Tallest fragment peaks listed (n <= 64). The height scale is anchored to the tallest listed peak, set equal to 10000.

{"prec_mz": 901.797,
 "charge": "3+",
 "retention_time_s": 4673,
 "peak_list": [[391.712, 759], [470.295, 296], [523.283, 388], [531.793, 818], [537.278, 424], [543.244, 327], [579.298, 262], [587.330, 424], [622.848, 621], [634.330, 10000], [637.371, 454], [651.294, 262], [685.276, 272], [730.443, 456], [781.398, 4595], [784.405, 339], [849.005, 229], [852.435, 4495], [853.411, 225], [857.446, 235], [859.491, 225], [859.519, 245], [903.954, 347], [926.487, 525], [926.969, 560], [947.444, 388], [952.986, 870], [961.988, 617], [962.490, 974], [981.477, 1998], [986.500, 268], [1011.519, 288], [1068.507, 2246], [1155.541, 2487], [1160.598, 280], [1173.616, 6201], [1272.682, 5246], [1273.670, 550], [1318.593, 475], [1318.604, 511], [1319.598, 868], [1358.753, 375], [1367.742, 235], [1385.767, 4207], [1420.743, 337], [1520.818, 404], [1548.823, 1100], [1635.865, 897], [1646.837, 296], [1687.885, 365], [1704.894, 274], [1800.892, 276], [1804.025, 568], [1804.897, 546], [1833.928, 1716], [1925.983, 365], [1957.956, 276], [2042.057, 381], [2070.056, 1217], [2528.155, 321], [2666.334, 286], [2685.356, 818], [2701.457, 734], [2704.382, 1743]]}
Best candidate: LLDKFIEDAQVLYSSEAFPTNFR
ID confidence: 99%
PTMs: none | Elemental formula: C125H187N29O38 | Intensity explained: 75% | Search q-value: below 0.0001 | Observed mass: 2702.369 Da | Order not fixed by the main ion series: L1-K4, F5-I6, D8-A9, T20-R23
Peak assignments:
537.28,y4
634.33,y5 +P
781.40,y6 +F
852.44,y7 +A
981.48,y8 +E
1068.51,y9 +S
1155.54,y10 +S
1318.60,y11 +Y
470.30,b4
730.44,b6 +FI
859.49,b7 +E
523.28,b9^2 +DA
1173.62,b10 +Q
1272.68,b11 +V
1385.77,b12 +L
1548.82,b13 +Y
1635.87,b14 +S
961.99,b17^2 +SEA
2070.06,b18 +F
651.29,y11-NH3^2
1367.74,b12-H2O
1704.89,b15-H2O
1833.93,b16-H2O
952.99,b17-H2O^2
2042.06,a18
962.49,b17^2 13C

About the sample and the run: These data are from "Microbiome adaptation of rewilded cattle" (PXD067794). Sample species: Bos taurus. Experimental condition: material: feces; setting: rewilded free-ranging herd, forest and coastal foraging; extract: microbial cell protein, in-gel tryptic digest. enzyme=trypsin. Acquisition was done on timsTOF Pro.